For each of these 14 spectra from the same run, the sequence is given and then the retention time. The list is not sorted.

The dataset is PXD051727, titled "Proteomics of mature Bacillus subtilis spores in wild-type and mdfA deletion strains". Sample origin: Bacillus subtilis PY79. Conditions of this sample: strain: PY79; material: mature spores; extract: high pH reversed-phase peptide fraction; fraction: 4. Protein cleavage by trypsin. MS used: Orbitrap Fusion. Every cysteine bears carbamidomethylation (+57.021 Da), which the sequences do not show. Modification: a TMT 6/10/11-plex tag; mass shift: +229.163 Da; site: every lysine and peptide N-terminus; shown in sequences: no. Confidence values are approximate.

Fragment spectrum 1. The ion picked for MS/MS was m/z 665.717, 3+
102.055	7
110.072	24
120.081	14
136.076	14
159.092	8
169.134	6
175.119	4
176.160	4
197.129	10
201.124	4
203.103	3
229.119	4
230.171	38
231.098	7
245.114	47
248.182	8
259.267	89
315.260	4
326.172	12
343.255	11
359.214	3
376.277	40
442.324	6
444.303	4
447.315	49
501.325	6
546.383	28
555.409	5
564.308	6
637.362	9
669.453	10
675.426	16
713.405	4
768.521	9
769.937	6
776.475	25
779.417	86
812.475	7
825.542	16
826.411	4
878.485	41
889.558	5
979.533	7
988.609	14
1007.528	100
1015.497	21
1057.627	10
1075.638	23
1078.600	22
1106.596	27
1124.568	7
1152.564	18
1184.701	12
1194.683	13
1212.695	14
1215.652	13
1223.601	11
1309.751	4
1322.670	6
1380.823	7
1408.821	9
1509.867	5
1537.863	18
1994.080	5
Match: LTGYDVEVITEVAK 0.99
Peaks accounted for:
376.277	y1
447.315	y2
546.383	y3
675.426	y4
776.475	y5
889.558	y6
343.255	b1
444.303	b2
501.325	b3
779.417	b5
878.485	b6
1007.528	b7
1106.596	b8
315.260	a1
979.533	a7
1078.600	a8
201.124	int(VE-CO)
203.103	int(TE-CO)
229.119	int(VE)
231.098	int(TE)
102.055	imm. E
136.076	imm. Y
230.171	intact tag
Recorded at 84.4 min

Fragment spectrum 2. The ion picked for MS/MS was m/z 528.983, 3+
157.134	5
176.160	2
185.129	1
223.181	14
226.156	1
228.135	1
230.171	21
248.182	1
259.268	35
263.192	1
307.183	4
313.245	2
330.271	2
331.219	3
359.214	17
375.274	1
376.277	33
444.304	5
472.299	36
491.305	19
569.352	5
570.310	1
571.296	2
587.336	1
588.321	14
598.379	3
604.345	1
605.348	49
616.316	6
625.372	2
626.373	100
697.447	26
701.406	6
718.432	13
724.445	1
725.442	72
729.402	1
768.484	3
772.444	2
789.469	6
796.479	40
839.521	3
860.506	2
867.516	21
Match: ELPGVAALNDK 0.99
Peaks accounted for:
376.277	y1
491.305	y2
605.348	y3
718.432	y4
789.469	y5
860.506	y6
359.214	b1
472.299	b2
569.352	b3
626.373	b4
725.442	b5
796.479	b6
867.516	b7
587.336	y3-H2O
588.321	y3-NH3
701.406	y4-NH3
772.444	y5-NH3
331.219	a1
444.304	a2
598.379	a4
697.447	a5
768.484	a6
839.521	a7
157.134	int(AL-CO)
185.129	int(AL)
228.135	int(LN)
230.171	intact tag
Recorded at 63.2 min

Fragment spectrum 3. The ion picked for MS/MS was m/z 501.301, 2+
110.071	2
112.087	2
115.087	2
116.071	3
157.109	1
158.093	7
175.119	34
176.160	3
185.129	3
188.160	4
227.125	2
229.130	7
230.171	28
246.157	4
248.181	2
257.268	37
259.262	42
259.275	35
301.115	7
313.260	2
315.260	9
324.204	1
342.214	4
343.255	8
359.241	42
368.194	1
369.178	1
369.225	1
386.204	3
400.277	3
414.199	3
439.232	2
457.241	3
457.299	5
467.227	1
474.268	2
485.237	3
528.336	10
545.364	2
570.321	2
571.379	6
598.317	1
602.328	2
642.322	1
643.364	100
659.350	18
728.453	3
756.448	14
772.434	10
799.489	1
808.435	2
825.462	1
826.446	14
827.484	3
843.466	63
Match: LGGADIAR 0.99
Peaks accounted for:
175.119	y1
246.157	y2
359.241	y3
474.268	y4
602.328	y6
659.350	y7
343.255	b1
400.277	b2
457.299	b3
528.336	b4
643.364	b5
756.448	b6
827.484	b7
157.109	y1-H2O
158.093	y1-NH3
229.130	y2-NH3
342.214	y3-NH3
457.241	y4-NH3
642.322	y7-NH3
315.260	a1
728.453	a6
799.489	a7
185.129	int(IA)
301.115	int(GGAD)
112.087	imm. R-NH3
230.171	intact tag
Recorded at 33.0 min

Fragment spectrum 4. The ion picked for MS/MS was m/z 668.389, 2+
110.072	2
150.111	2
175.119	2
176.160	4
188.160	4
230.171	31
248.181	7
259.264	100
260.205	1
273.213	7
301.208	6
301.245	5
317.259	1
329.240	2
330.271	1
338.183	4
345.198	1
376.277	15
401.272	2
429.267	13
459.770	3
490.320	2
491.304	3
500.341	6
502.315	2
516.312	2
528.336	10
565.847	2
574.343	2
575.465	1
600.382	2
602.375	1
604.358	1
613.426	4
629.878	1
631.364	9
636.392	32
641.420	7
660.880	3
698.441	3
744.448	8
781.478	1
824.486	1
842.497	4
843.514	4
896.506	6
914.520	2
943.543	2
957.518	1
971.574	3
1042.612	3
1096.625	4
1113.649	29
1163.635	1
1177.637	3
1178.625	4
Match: AQVIGM[Oxidation]DK 0.99
Peaks accounted for:
376.277	y1
491.304	y2
301.208	b1
429.267	b2
528.336	b3
641.420	b4
698.441	b5
574.343	y3-CH4SO
631.364	y4-CH4SO
744.448	y5-CH4SO
843.514	y6-CH4SO
971.574	y7-CH4SO
781.478	b6-CH4SO
896.506	b7-CH4SO
273.213	a1
401.272	a2
500.341	a3
613.426	a4
636.392	p-CH4SO 2+
230.171	intact tag
Recorded at 33.7 min

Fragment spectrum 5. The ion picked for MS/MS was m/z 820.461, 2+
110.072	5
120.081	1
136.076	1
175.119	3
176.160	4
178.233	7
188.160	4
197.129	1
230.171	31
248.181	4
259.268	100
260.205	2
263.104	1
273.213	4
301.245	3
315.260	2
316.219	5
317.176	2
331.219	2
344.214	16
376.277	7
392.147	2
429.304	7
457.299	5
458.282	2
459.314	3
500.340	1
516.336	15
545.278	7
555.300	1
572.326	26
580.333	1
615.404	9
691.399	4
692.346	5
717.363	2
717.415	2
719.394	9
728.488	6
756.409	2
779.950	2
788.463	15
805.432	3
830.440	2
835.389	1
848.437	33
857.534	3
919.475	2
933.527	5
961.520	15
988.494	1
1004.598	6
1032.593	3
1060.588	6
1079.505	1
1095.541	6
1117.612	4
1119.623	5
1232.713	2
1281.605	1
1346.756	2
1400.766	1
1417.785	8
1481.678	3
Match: NIDFEIVGM[Oxidation]K 0.99
Peaks accounted for:
376.277	y1
580.333	y3
344.214	b1
457.299	b2
572.326	b3
719.394	b4
848.437	b5
961.520	b6
1060.588	b7
1117.612	b8
459.314	y2-CH4SO
516.336	y3-CH4SO
615.404	y4-CH4SO
728.488	y5-CH4SO
857.534	y6-CH4SO
1004.598	y7-CH4SO
1119.623	y8-CH4SO
1232.713	y9-CH4SO
555.300	b3-NH3
316.219	a1
429.304	a2
691.399	a4
933.527	a6
1032.593	a7
788.463	p-CH4SO 2+
392.147	int(DFE)
120.081	imm. F
230.171	intact tag
Looks chimeric with: EADFINCVTWR/2 at m/z 820.41, with y1 175.119, b3 545.278, b4 692.346, b5 805.432, y6 835.389, b6 919.475, b7 1079.505, y8 1095.541, y10 1281.605
Recorded at 69.0 min

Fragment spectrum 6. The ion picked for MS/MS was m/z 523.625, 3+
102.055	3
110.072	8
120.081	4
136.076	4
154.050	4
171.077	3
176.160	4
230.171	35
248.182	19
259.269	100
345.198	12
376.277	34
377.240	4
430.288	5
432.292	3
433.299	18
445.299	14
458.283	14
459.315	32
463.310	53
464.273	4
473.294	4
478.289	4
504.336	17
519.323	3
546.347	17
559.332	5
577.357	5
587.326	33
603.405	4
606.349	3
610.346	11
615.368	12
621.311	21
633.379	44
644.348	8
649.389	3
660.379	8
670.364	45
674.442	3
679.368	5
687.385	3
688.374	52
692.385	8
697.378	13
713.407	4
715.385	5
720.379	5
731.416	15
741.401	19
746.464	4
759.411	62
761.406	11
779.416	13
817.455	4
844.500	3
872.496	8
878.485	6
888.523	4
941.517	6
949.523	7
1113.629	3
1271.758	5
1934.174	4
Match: DIETALSM[Oxidation]SK 0.99
Peaks accounted for:
376.277	y1
463.310	y2
610.346	y3
697.378	y4
345.198	b1
458.283	b2
587.326	b3
688.374	b4
759.411	b5
872.496	b6
445.299	y2-H2O
546.347	y3-CH4SO
633.379	y4-CH4SO
679.368	y4-H2O
746.464	y5-CH4SO
670.364	b4-H2O
741.401	b5-H2O
941.517	b7-H2O
430.288	a2
559.332	a3
660.379	a4
731.416	a5
844.500	a6
102.055	imm. E
230.171	intact tag
Recorded at 52.9 min

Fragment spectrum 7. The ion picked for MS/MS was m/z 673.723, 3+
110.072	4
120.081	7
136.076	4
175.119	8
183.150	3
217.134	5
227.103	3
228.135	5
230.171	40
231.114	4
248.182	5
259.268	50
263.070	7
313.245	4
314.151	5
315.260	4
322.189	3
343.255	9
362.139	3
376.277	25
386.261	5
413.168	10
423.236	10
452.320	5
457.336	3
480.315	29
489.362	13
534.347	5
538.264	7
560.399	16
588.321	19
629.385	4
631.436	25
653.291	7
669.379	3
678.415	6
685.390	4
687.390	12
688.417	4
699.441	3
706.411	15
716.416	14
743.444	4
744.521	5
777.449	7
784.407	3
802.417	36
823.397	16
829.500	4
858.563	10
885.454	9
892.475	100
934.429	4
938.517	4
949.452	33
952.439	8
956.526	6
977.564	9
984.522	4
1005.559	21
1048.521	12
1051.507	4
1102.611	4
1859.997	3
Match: GATEVDM[Oxidation]VINIAALK 0.99
Peaks accounted for:
376.277	y1
489.362	y2
560.399	y3
631.436	y4
744.521	y5
858.563	y6
588.321	b4
687.390	b5
802.417	b6
949.452	b7
1048.521	b8
669.379	b5-H2O
784.407	b6-H2O
885.454	b7-CH4SO
984.522	b8-CH4SO
362.139	int(VDM[Oxidation])
230.171	intact tag
Recorded at 84.7 min

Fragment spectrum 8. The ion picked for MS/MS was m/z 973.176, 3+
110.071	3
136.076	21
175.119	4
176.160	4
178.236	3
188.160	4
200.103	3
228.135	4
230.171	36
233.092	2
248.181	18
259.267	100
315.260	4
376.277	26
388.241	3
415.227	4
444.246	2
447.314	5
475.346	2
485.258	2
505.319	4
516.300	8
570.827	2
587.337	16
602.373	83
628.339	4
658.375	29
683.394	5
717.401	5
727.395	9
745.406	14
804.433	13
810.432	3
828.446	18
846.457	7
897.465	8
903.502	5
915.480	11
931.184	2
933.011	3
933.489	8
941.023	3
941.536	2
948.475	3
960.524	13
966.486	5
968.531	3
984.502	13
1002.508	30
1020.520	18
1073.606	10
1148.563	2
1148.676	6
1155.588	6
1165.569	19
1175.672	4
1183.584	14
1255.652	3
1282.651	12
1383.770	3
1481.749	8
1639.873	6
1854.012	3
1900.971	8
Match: SAQAASTSSYVQAYSIIGVSDPEK 0.99
Peaks accounted for:
376.277	y1
505.319	y2
602.373	y3
717.401	y4
804.433	y5
903.502	y6
960.524	y7
1073.606	y8
388.241	b2
516.300	b3
587.337	b4
658.375	b5
745.406	b6
846.457	b7
933.489	b8
1020.520	b9
1183.584	b10
1282.651	b11
1481.749	b13
727.395	b6-H2O
828.446	b7-H2O
915.480	b8-H2O
1002.508	b9-H2O
1165.569	b10-H2O
1155.588	a10
200.103	int(AQ)
228.135	int(VQ)
136.076	imm. Y
230.171	intact tag
Recorded at 73.2 min

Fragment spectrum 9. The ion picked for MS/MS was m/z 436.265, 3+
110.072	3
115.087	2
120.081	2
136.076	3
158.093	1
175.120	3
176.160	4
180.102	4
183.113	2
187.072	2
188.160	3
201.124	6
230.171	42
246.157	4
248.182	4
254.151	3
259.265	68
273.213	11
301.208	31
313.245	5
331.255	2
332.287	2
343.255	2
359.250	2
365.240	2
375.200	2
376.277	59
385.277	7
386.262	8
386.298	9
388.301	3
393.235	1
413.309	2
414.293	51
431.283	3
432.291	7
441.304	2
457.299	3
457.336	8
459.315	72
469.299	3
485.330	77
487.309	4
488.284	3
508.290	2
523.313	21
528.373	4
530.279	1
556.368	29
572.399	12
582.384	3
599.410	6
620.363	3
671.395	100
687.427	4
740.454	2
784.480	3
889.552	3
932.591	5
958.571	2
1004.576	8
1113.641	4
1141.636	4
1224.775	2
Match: ALAADLM[Oxidation]K 0.99
Peaks accounted for:
376.277	y1
523.313	y2
301.208	b1
414.293	b2
485.330	b3
556.368	b4
671.395	b5
784.480	b6
359.250	y1-NH3
459.315	y2-CH4SO
572.399	y3-CH4SO
687.427	y4-CH4SO
273.213	a1
386.298	a2
457.336	a3
528.373	a4
187.072	int(AD)
230.171	intact tag
Recorded at 49.0 min

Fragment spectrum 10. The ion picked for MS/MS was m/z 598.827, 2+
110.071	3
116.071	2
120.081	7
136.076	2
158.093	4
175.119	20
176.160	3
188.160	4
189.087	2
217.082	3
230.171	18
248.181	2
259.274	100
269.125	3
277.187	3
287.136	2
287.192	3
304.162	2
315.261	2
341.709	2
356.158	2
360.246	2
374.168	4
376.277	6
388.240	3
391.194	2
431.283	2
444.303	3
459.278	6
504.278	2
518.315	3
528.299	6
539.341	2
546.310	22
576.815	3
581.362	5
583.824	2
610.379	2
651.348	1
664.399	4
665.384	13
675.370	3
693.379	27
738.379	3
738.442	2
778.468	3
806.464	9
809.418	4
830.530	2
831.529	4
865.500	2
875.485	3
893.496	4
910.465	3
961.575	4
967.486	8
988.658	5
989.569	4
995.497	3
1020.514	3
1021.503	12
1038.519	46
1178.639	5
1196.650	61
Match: GTASFLSER 0.99
Peaks accounted for:
175.119	y1
304.162	y2
391.194	y3
504.278	y4
651.348	y5
738.379	y6
809.418	y7
910.465	y8
287.192	b1
388.240	b2
459.278	b3
546.310	b4
693.379	b5
806.464	b6
893.496	b7
158.093	y1-NH3
287.136	y2-NH3
374.168	y3-NH3
528.299	b4-H2O
675.370	b5-H2O
875.485	b7-H2O
360.246	a2
431.283	a3
518.315	a4
665.384	a5
778.468	a6
865.500	a7
1196.650	p
120.081	imm. F
230.171	intact tag
Recorded at 39.8 min

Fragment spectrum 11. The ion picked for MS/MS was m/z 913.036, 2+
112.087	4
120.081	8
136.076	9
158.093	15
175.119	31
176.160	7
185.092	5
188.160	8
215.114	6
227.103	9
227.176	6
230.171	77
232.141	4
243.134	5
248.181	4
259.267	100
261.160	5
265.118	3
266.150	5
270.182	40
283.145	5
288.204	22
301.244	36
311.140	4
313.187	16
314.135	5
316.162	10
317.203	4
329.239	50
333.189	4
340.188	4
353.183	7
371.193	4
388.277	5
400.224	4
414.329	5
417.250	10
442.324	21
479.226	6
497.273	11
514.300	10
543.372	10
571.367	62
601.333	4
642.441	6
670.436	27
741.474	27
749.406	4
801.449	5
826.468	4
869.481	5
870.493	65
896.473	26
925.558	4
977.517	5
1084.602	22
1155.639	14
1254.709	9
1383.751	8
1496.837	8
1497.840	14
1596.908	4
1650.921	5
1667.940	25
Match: VIEVAPSVSLSPELR 0.99
Peaks accounted for:
175.119	y1
288.204	y2
417.250	y3
514.300	y4
601.333	y5
801.449	y7
1084.602	y10
1155.639	y11
1254.709	y12
1383.751	y13
1496.837	y14
329.239	b1
442.324	b2
571.367	b3
670.436	b4
741.474	b5
925.558	b7
158.093	y1-NH3
400.224	y3-NH3
497.273	y4-NH3
301.244	a1
414.329	a2
543.372	a3
642.441	a4
185.092	int(PS)
227.103	int(PE)
243.134	int(IE)
314.135	int(SPE)
340.188	int(PEL)
371.193	int(PSVS)
112.087	imm. R-NH3
230.171	intact tag
1497.840	y14 isotope
Recorded at 76.0 min

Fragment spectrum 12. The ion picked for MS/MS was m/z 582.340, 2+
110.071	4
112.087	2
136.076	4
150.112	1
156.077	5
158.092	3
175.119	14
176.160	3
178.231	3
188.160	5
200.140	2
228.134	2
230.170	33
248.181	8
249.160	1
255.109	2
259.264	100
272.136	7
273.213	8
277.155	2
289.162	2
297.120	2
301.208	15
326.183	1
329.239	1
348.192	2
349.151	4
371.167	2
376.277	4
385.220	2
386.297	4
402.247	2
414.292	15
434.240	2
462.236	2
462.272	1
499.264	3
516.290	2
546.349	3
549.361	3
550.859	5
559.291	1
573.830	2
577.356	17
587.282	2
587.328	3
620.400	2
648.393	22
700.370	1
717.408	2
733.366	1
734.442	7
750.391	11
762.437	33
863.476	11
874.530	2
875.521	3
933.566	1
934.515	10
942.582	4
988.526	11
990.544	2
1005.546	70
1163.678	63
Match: AIYANINR 0.99
Peaks accounted for:
175.119	y1
289.162	y2
402.247	y3
516.290	y4
587.328	y5
750.391	y6
863.476	y7
301.208	b1
414.292	b2
577.356	b3
648.393	b4
762.437	b5
875.521	b6
158.092	y1-NH3
272.136	y2-NH3
385.220	y3-NH3
499.264	y4-NH3
733.366	y6-NH3
273.213	a1
386.297	a2
549.361	a3
620.400	a4
734.442	a5
573.830	p-NH3 2+
1163.678	p
348.192	int(IYA)
349.151	int(YAN)
462.236	int(IYAN)
112.087	imm. R-NH3
136.076	imm. Y
230.170	intact tag
Recorded at 36.1 min

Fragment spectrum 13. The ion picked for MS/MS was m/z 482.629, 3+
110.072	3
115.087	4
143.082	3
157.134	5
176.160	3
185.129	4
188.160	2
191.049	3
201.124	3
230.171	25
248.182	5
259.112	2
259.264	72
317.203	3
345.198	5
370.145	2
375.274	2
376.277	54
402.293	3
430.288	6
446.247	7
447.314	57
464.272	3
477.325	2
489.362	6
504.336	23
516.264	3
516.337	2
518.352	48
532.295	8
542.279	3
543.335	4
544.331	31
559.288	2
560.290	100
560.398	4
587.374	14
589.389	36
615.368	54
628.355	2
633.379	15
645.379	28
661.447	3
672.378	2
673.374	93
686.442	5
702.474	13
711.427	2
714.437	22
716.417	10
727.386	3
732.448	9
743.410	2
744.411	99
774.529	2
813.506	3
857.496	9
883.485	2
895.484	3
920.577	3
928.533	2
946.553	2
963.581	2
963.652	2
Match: DTNLALAAAK 0.99
Peaks accounted for:
376.277	y1
447.314	y2
518.352	y3
589.389	y4
702.474	y5
345.198	b1
446.247	b2
560.290	b3
673.374	b4
744.411	b5
857.496	b6
928.533	b7
430.288	y2-NH3
542.279	b3-H2O
727.386	b5-NH3
317.203	a1
532.295	a3
645.379	a4
716.417	a5
115.087	int(AA-CO)
143.082	int(AA)
157.134	int(LA-CO)
185.129	int(LA)
230.171	intact tag
Recorded at 48.8 min

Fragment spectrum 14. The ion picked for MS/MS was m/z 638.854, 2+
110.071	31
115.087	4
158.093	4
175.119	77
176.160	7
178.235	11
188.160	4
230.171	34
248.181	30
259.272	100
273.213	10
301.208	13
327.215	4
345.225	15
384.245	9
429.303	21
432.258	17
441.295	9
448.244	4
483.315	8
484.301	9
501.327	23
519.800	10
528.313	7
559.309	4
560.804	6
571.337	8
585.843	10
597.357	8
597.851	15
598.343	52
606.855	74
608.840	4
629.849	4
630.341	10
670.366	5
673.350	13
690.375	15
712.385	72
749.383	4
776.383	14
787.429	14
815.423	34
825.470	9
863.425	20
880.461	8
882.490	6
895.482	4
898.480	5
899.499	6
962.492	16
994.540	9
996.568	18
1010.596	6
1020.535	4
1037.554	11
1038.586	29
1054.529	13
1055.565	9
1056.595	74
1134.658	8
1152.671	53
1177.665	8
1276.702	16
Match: AM[Oxidation]VNDIGRR 0.95
Peaks accounted for:
175.119	y1
501.327	y4
301.208	b1
448.244	b2
776.383	b5
158.093	y1-NH3
483.315	y4-H2O
484.301	y4-NH3
598.343	y5-H2O
712.385	y6-H2O
384.245	b2-CH4SO
597.357	b4-CH4SO
825.470	b6-CH4SO
882.490	b7-CH4SO
1038.586	b8-CH4SO
273.213	a1
606.855	p-CH4SO 2+
629.849	p-H2O 2+
630.341	p-NH3 2+
1276.702	p
327.215	int(IGR)
230.171	intact tag
Recorded at 19.4 min